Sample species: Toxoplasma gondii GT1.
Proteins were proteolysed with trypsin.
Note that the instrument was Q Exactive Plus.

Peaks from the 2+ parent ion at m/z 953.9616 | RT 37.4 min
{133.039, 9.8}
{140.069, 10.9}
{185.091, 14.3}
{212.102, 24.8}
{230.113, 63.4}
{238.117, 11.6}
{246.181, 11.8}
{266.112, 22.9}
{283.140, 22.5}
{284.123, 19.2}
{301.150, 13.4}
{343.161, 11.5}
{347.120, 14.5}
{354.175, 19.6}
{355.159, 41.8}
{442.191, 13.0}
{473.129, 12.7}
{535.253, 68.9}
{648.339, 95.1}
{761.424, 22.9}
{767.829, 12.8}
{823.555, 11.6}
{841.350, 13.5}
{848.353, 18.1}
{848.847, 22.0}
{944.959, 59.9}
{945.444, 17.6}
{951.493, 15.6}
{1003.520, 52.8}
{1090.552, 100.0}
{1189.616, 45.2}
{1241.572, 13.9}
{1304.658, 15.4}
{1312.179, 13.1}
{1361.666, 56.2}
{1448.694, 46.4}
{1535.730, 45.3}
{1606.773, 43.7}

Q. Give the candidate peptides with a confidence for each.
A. QTAASSGDVSGNAILC[Carbamidomethyl]EVK
Confidence: 99%

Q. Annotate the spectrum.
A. 246.181 y2 | 535.253 y4 | 648.339 y5 | 761.424 y6 | 1003.520 y9 | 1090.552 y10 | 1189.616 y11 | 1304.658 y12 | 1361.666 y13 | 1448.694 y14 | 1535.730 y15 | 1606.773 y16 | 230.113 b2 | 301.150 b3 | 212.102 b2-H2O | 283.140 b3-H2O | 284.123 b3-NH3 | 354.175 b4-H2O | 355.159 b4-NH3 | 442.191 b5-NH3 | 1241.572 b14-H2O | 944.959 p-H2O^2+ | 945.444 p-NH3^2+ | 347.120 internal-SSGD

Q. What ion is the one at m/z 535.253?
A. Ion y4 is the peak at m/z 535.253: the last 4 residues (CEVK), charge 1+.

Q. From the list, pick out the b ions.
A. b2 and b3.

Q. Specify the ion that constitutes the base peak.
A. The signal at m/z 1090.552 corresponds to y10, namely the last 10 residues (SGNAILCEVK), charge 1+.

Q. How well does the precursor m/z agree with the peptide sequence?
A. The mass error is -0.8 ppm, as the calculated m/z is 953.9624.